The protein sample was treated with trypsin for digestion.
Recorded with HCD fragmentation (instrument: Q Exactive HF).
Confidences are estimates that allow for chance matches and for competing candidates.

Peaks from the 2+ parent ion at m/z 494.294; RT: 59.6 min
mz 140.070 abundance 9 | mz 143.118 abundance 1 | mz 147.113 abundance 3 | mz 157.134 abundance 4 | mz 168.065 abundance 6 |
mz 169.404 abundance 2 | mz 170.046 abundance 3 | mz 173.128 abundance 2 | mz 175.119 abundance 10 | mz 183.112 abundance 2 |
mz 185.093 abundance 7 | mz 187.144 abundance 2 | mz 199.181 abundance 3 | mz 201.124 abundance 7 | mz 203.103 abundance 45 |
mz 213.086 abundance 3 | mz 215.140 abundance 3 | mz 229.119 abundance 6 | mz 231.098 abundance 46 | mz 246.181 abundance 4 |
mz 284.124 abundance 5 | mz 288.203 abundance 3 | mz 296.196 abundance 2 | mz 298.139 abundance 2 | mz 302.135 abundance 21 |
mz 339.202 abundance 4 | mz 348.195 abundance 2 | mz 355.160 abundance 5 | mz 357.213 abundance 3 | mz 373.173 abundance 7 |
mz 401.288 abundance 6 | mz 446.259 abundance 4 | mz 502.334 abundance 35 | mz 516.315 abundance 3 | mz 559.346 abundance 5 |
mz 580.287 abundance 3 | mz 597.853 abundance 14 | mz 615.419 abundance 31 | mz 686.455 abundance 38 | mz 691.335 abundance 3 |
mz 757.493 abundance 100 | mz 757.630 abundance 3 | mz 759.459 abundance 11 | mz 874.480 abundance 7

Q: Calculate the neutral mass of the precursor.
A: From (m/z − 1.00728) × 2 we get 986.573 Da.

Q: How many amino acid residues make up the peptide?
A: 9 residues.

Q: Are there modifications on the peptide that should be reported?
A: Nope.

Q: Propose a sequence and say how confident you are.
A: TEAAITILR - firm

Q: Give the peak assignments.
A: 175.119 (y1), 187.144 (int(IT-CO)), 203.103 (a2), 213.086 (b2-H2O), 215.140 (int(IT)), 231.098 (b2), 284.124 (b3-H2O), 288.203 (y2), 302.135 (b3), 355.160 (b4-H2O), 357.213 (int(AAIT)), 373.173 (b4), 401.288 (y3), 502.334 (y4), 615.419 (y5), 686.455 (y6), 757.493 (y7)

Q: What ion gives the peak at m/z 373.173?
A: The peak at m/z 373.173 is assigned to b4, which represents the first 4 residues (TEAA), charge 1+.

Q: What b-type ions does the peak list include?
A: b2, b3 and b4.

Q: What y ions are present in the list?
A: y1, y2, y3, y4, y5, y6 and y7.